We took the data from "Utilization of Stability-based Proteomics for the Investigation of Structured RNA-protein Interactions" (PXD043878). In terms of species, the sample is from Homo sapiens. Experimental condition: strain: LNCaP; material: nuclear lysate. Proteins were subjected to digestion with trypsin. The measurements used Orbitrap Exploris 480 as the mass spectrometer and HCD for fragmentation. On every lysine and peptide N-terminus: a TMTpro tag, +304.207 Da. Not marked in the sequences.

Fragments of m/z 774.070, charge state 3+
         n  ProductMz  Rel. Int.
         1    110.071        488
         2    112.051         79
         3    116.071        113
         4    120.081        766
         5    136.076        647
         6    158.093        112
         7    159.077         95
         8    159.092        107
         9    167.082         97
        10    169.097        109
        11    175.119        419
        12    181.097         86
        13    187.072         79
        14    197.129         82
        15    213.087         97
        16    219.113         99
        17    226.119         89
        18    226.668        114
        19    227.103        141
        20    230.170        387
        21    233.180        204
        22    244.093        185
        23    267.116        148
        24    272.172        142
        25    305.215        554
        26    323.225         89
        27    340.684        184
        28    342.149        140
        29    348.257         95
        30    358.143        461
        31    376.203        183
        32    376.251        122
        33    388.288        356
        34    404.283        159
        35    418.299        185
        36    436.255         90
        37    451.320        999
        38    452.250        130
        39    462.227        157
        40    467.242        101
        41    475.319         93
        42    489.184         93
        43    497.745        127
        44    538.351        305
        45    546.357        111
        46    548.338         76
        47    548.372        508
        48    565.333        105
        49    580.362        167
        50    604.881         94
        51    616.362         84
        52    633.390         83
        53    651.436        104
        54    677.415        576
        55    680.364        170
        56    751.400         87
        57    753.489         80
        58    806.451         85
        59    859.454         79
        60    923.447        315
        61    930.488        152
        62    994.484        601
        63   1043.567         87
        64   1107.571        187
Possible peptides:
  M(ox)IDAGDALIYMEPEK, 99%
PTMs: oxidation on M1; Molecular formula: C90[13C]14H168N18[15N]4O32S2; Explained intensity: 42%; Bond coverage: 11 of 14; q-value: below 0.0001; Species: Homo sapiens; Neutral mass: 2319.188 Da; Order not shown by the fragments: G5-D6, I9-M11
Assignments: 136.076 is immonium Y; 244.093 is internal-DAG; 305.215 is intact tag; 358.143 is internal-MEP; 451.320 is y1; 452.250 is b1; 565.333 is b2; 580.362 is y2; 616.362 is b3-CH4SO; 677.415 is y3; 680.364 is b3; 751.400 is b4; 806.451 is y4; 923.447 is b6; 930.488 is b7-CH4SO; 994.484 is b7; 1043.567 is b8-CH4SO; 1107.571 is b8